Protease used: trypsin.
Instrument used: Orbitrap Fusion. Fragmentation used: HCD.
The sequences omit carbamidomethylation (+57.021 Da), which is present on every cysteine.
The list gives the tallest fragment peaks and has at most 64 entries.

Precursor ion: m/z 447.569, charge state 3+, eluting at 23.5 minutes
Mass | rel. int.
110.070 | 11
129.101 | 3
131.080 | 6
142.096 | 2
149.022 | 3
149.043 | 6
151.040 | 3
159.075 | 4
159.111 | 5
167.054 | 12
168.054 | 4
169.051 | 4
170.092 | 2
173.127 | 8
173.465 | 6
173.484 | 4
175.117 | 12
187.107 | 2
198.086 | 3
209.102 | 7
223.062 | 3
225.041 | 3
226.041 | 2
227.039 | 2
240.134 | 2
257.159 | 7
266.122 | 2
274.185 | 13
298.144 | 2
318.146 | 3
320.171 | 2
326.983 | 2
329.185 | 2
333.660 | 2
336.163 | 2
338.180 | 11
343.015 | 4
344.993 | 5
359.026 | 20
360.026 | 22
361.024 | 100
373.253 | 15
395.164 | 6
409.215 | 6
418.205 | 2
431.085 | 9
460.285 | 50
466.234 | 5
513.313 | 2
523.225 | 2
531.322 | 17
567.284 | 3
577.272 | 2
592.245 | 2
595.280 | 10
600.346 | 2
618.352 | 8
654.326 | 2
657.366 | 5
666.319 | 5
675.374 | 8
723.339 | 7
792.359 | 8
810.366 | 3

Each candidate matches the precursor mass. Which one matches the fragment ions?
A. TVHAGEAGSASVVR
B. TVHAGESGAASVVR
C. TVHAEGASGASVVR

Pick A, TVHAGEAGSASVVR. For the b and y ions, the match counts are 16 for A, 11 for B and 13 for C.

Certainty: 99%
What each peak is:
175.117	y1
274.185	y2
373.253	y3
460.285	y4
531.322	y5
618.352	y6
675.374	y7
338.180	b3
409.215	b4
466.234	b5
595.280	b6
298.144	b6^2+
666.319	b7
333.660	b7^2+
723.339	b8
810.366	b9
257.159	y2-NH3
513.313	y5-H2O
600.346	y6-H2O
657.366	y7-H2O
329.185	y7-H2O^2+
320.171	b3-H2O
577.272	b6-H2O
792.359	b9-H2O
173.127	a2
567.284	a6
131.080	internal-SA-CO
159.075	internal-SA
159.111	internal-SV-CO
187.107	internal-SV
209.102	internal-HA
266.122	internal-HAG
395.164	internal-HAGE
110.070	immonium H